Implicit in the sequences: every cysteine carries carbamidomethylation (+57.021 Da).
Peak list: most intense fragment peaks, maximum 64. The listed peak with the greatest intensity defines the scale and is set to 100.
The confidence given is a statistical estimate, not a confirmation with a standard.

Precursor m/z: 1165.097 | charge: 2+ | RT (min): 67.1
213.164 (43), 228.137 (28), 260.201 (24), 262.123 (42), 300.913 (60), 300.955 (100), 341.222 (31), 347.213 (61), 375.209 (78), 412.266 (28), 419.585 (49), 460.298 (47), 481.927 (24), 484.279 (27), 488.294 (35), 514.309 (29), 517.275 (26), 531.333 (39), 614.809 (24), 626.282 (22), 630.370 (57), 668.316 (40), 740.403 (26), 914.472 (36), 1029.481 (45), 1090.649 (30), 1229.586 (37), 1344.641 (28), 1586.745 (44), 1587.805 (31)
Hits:
1. FGGLIAALNQDSIDFVM(ox)SGMVK (prob. 50%)
2. FGGLIAALNQDSIDFVMSGM(ox)VK (prob. 40%)
These differ only in where the modification sits.
Neutral mass: 2328.179 Da
Assignments (top candidate):
| m/z | ion |
|---|---|
| 228.137 | internal GGL |
| 262.123 | b3 |
| 341.222 | internal GGLI |
| 347.213 | a4 |
| 375.209 | b4 |
| 460.298 | a5 |
| 488.294 | b5 |
| 630.370 | b7 |
| 668.316 | y6 |
| 914.472 | y8 |
| 1029.481 | y9 |
| 1344.641 | y12 |
| 1586.745 | y14 |

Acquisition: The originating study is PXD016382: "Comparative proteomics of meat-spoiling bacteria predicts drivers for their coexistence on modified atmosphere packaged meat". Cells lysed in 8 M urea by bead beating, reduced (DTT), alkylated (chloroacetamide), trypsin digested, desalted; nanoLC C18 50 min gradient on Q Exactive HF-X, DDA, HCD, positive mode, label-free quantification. Recorded for this sample: material: bacterial cells; medium: meat simulation medium; time: exponential growth phase. Proteins were subjected to digestion with trypsin. Note that the data were acquired on Q Exactive HF-X with HCD fragmentation.